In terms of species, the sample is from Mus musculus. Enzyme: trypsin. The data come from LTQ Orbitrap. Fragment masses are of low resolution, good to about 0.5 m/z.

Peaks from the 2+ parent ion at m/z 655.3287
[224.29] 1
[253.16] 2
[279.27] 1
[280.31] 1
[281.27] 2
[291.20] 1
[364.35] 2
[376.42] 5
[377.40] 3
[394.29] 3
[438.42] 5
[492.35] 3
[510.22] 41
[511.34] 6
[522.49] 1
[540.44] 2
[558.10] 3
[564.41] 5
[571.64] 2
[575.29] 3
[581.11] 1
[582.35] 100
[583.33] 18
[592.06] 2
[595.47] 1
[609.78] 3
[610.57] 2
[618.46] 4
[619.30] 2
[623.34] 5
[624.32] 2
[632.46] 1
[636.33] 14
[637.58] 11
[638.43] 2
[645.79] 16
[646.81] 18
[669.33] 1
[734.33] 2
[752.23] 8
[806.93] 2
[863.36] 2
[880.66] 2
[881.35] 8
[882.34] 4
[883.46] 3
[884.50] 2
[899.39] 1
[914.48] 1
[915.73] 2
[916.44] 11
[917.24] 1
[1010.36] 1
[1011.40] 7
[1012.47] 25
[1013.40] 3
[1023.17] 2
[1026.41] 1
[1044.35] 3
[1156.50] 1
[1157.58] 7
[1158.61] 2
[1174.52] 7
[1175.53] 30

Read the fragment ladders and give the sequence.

Precursor record: m/z 655.3287 | charge 2+ | neutral mass 1308.643 Da.

y fragments, read from the C-terminus, starting with one water and one proton (19.018):
y 394.29: +375.27 = an unread stretch
y 623.34: +229.05 = possibly D + N, or K/Q + T (order not shown)
y 752.23: +128.89 = E
y 881.35: +129.12 = E
y 1012.47: +131.12 = M
y 1175.53: +163.06 = Y
Interval from the last y ion to the full peptide (MH+): 134.12 = an unread stretch

Starting from a proton (1.007), the b series reads from the N-terminus:
b 558.10: +557.09 = an unread stretch
b 916.44: +358.34 = an unread stretch
b 1044.35: +127.91 = K/Q
Gap from the last b ion to MH+ - H2O: 247.29 = possibly C(+57.02) + S (order not shown)

Putting the steps together: (134.12 Da)YMEE(229.05 Da)(K/Q)(247.29 Da). This is not a full sequence.

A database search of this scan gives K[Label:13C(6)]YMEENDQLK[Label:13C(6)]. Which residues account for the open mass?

134.12 = K[Label:13C(6)] (calculated 134.115)
229.05 = ND (calculated 229.070)
247.29 = LK[Label:13C(6)] (calculated 247.199)
The peptide's calculated mass is 1308.642 Da.

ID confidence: very high
Annotated peaks: 394.29 (y3), 492.35 (y4-NH3), 540.44 (b4-H2O), 558.10 (b4), 623.34 (y5), 624.32 (y5 M+1), 752.23 (y6), 881.35 (y7), 882.34 (y7 M+1), 916.44 (b7), 1012.47 (y8), 1013.40 (y8 M+1), 1044.35 (b8), 1175.53 (y9)